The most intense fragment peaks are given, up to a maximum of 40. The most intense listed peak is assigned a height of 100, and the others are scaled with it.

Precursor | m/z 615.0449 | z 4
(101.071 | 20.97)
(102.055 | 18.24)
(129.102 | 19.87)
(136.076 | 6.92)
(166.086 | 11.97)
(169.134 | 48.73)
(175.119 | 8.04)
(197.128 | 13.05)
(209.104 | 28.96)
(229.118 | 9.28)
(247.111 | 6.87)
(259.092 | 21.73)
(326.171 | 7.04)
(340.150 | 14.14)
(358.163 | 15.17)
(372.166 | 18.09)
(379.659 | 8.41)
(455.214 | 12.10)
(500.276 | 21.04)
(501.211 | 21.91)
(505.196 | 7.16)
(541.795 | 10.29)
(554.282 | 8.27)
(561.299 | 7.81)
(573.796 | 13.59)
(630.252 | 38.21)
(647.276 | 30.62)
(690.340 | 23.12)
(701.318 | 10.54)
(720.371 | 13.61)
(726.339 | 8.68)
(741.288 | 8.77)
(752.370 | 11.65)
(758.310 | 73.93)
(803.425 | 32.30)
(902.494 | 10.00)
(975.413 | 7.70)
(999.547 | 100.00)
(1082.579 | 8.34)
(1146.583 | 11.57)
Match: AHYEEQPVEEVM(ox)PVLEEKER (confidence 0.99)
Modified residues: oxidation on M12
Formula: C106H165N27O38S
Calculated mass: 2456.1530 Da
Precursor error: -1.0 ppm
Matched intensity: 90%
Cleavages seen: 13 of 19
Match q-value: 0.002
Protein: Staphylococcal nuclease domain-containing protein 1 (SND1, Q7KZF4)
Location: 659-678
Protein's organism: Homo sapiens
Neutral mass: 2456.150 Da
Cleavage: one end was not made by the enzyme
Residues whose order the peaks leave open: A1-H2, P7-V8, E9-V11, E17-E19
Fragment matches:
immonium Q: 101.071
immonium E: 102.055
immonium Y: 136.076
PV-CO internal: 169.134
y1: 175.119
PV internal: 197.128
b2: 209.104
VE internal: 229.118
VM(ox) internal: 247.111
EE internal: 259.092
PVE internal: 326.171
VEE-H2O internal: 340.150
VEE internal: 358.163
b3: 372.166
b6^2: 379.659
PVEE internal: 455.214
y8^2: 500.276
b4: 501.211
EEVM(ox) internal: 505.196
y9-CH4SO^2: 541.795
PVEEV internal: 554.282
y4: 561.299
y9^2: 573.796
b5: 630.252
y5: 690.340
PVEEVM(ox) internal: 701.318
y12-CH4SO^2: 720.371
b6-NH3: 741.288
y12^2: 752.370
b6: 758.310
y6: 803.425
y7: 902.494
y8: 999.547
y9-CH4SO: 1082.579
y9: 1146.583

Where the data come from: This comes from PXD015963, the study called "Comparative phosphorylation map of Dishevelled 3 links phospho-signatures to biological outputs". Taxon: Homo sapiens. Conditions of this sample: strain: HEK293T; material: cells, anti-FLAG immunoprecipitate (DVL3 gel band); genotype: FLAG-DVL3 overexpression; treatment: TTBK2 co-expression; extract: TiO2 phosphopeptide enrichment. The peptides result from digestion with trypsin. Instrument used: LTQ Orbitrap Elite. Fragmentation used: HCD.